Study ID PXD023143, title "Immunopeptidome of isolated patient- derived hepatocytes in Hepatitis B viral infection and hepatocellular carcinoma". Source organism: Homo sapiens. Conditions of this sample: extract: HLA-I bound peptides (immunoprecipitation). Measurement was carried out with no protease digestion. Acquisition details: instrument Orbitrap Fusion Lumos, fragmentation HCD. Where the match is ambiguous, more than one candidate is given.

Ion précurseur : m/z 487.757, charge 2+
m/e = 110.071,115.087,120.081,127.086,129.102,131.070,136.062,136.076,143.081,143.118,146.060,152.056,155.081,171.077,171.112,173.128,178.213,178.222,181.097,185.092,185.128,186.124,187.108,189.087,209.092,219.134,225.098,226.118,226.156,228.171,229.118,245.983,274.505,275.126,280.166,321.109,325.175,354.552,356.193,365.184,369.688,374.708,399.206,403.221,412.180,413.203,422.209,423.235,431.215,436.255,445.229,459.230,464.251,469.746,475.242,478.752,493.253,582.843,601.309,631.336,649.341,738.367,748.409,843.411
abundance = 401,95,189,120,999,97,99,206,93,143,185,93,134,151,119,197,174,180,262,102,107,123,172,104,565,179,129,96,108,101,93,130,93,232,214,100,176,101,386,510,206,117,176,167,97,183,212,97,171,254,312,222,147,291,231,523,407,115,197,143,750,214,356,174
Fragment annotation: 219.134 = y2 | 356.193 = y3 | 493.253 = y4 | 649.341 = y6 | 325.175 = y6²⁺ | 748.409 = y7 | 374.708 = y7²⁺ | 423.235 = y8²⁺ | 843.411 = b8 | 422.209 = b8²⁺ | 475.242 = y4-H2O | 631.336 = y6-H2O | 209.092 = b2-H2O | 365.184 = b4-H2O | 464.251 = b5-H2O | 601.309 = b6-H2O | 738.367 = b7-H2O | 369.688 = b7-H2O²⁺ | 413.203 = b8-H2O²⁺ | 478.752 = parent-H2O²⁺ | 225.098 = internal HS | 275.126 = internal HH | 431.215 = internal GVHH | 110.071 = H immonium
Assignment: EPVGVHHSL (99%)
Elemental formula: C43H67N13O13
Calculated mass: 973.4981 Da
Share of listed intensity explained: 50%
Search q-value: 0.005